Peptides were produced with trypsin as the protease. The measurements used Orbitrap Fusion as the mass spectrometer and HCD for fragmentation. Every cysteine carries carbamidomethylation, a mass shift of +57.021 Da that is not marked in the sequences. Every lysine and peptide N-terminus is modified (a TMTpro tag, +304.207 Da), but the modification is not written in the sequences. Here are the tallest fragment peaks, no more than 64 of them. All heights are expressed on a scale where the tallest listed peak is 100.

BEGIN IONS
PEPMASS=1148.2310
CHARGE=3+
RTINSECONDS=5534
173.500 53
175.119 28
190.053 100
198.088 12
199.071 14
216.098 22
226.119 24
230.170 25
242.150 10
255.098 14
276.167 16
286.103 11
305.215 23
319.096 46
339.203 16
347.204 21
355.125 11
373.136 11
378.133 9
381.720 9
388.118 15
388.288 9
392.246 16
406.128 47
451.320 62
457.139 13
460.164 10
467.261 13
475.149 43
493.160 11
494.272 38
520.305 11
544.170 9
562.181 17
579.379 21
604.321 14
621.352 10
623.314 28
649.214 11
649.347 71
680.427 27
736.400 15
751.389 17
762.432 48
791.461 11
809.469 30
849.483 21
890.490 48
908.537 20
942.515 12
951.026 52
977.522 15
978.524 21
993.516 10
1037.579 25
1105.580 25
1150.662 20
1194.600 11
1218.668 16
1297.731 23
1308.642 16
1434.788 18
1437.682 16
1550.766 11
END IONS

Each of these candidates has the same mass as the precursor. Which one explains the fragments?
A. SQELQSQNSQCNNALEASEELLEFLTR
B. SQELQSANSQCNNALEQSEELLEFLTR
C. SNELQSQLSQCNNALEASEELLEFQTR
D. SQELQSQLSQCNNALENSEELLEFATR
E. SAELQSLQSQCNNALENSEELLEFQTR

Answer: D
b and y ions that find a matching peak: 9 for A, 8 for B, 3 for C, 20 for D and 3 for E.

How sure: 0.99
Annotation: 175.119 [y1] | 276.167 [y2] | 305.215 [whole tag] | 347.204 [y3] | 392.246 [b1] | 460.164 [int CNNA] | 494.272 [y4] | 520.305 [b2] | 621.352 [a3] | 623.314 [y5] | 649.347 [b3] | 736.400 [y6] | 762.432 [b4] | 849.483 [y7] | 890.490 [b5] | 977.522 [b6] | 978.524 [y8] | 1105.580 [b7] | 1194.600 [y10] | 1218.668 [b8] | 1308.642 [y11] | 1437.682 [y12] | 1550.766 [y13]